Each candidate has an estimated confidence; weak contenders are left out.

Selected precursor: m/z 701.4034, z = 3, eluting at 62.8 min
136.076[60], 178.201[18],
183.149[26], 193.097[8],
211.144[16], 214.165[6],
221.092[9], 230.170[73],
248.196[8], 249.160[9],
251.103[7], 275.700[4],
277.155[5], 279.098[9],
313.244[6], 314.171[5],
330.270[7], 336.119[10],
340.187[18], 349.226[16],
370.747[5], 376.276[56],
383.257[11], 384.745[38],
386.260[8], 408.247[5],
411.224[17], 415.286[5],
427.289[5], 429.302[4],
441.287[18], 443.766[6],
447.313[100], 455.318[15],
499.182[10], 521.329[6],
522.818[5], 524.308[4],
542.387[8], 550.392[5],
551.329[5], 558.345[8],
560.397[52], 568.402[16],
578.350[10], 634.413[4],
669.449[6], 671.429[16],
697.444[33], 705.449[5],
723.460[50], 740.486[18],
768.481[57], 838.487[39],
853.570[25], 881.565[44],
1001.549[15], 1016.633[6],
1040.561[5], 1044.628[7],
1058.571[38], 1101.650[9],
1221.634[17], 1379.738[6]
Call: K(+229.16)PLEALYGYDYLAK(+229.16)
Match probability: 75%
Could also be: (+229.16)-KPLEALYGYDYLAK(+229.16) - 20%
Source protein: Serine hydrolase BPHL (Bphl, Q8R164)
Labelled peaks for the first candidate: 136.076 is Y immonium | 183.149 is int(PL-CO) | 193.097 is int(YG-CO) | 211.144 is int(PL) | 221.092 is int(YG) | 230.170 is tag ion | 249.160 is int(LY-CO) | 251.103 is int(YD-CO) | 275.700 is b3-H2O++ | 277.155 is int(LY) | 279.098 is int(YD) | 314.171 is int(LEA) | 330.270 is a1 | 336.119 is int(GYD) | 340.187 is int(PLE) | 349.226 is b4++ | 376.276 is y1 | 384.745 is b5++ | 411.224 is int(PLEA) | 429.302 is y2-H2O | 441.287 is b6++ | 447.313 is y2 | 455.318 is b2 | 499.182 is int(YGYD) | 522.818 is b7++ | 524.308 is int(PLEAL) | 542.387 is y3-H2O | 550.392 is b3-H2O | 551.329 is b8++ | 560.397 is y3 | 568.402 is b3 | 669.449 is a4 | 697.444 is b4 | 705.449 is y4-H2O | 723.460 is y4 | 740.486 is a5 | 768.481 is b5 | 838.487 is y5 | 853.570 is a6 | 881.565 is b6 | 1001.549 is y6 | 1016.633 is a7 | 1040.561 is y7-H2O | 1044.628 is b7 | 1058.571 is y7 | 1101.650 is b8 | 1221.634 is y8 | 1379.738 is b10

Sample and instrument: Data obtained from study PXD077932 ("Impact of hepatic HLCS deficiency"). The analysed material came from Mus musculus. Sample details: run type: fraction series; material: liver; genotype: Hlcs floxed; time: 24 h fasted; tmt mix: eGFP-injected control and iCre-injected Hlcs liver knockout; fraction: 8. Proteins were proteolysed with trypsin. Acquisition: HCD on Orbitrap Fusion Lumos.